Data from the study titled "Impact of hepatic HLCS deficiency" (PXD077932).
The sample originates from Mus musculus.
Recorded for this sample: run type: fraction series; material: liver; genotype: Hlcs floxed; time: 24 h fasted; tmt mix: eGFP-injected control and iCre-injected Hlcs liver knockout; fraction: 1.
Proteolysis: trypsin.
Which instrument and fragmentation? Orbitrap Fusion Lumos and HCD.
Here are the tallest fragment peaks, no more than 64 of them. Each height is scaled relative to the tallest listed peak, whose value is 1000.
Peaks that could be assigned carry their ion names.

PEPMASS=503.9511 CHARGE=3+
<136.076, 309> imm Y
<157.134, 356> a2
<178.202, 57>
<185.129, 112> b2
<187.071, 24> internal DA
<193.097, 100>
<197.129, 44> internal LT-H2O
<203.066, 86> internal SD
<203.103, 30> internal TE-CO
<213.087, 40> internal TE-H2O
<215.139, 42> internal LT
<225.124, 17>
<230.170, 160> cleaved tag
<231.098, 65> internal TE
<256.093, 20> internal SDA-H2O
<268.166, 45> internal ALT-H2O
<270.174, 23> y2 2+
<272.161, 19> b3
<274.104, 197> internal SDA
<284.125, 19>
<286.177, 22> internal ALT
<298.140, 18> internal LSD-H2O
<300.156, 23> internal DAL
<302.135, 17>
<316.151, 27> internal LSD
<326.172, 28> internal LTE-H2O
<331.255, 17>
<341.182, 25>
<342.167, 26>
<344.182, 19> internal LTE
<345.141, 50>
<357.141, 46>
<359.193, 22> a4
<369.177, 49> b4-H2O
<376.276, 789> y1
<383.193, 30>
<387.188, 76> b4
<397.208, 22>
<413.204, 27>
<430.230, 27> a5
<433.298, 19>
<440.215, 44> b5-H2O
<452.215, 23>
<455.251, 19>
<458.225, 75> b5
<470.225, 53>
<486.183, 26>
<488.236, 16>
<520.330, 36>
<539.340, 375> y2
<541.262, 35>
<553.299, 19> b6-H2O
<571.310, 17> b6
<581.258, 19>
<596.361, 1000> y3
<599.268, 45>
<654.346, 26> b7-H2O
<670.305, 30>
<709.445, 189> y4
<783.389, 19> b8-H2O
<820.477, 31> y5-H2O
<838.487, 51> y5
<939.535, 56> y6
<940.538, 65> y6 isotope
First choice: ALSDALTELGYK[+229.1629] - high, 99%
Mods: a TMT 6/10/11-plex tag on K12
Elemental formula: C65[13C]4H113N14[15N]O22
Calculated mass: 1508.8289 Da
Precursor error: +1.7 ppm
Share of listed intensity explained: 86%
Backbone bonds with an ion: 10 of 11
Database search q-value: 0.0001
Protein match: Serine hydroxymethyltransferase, cytosolic (Shmt1, P50431)
Organism: Mus musculus